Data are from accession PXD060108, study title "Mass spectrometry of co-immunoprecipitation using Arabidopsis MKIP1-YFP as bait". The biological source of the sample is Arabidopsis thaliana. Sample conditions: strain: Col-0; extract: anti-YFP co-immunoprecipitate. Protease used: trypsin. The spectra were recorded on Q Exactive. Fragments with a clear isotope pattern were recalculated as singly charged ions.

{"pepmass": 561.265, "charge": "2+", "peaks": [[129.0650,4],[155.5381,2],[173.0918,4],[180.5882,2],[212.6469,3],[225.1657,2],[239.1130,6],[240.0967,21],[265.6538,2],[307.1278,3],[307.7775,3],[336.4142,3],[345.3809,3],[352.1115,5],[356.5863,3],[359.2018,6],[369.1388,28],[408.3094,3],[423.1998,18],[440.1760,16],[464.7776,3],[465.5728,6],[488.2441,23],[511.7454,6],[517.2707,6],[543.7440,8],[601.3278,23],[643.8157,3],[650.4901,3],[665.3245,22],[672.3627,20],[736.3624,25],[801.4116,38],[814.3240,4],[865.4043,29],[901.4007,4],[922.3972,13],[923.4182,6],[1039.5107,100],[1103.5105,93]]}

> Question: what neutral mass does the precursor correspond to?
It comes to 1120.515 Da, via (m/z − 1.00728) × 2.

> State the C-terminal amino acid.
Arginine [R].

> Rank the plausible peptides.
QQEALETM(+15.99)R (confidence 0.99)

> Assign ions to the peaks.
239.1130 → b_2-H2O
240.0967 → b_2-NH3
359.2018 → y_3-CH4SO
369.1388 → b_3-NH3
423.1998 → y_3
440.1760 → b_4-NH3
488.2441 → y_4-CH4SO
601.3278 → y_5-CH4SO
665.3245 → y_5
672.3627 → y_6-CH4SO
736.3624 → y_6
801.4116 → y_7-CH4SO
865.4043 → y_7

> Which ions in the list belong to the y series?
y3, y5, y6 and y7.

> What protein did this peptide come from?
Myosin-17 (XI-K, F4K5J1), residues 926 to 934 (shared; other genes: 4).

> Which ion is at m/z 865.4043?
At m/z 865.4043: y_7, corresponding to the last 7 residues (EALETMR), charge 1+.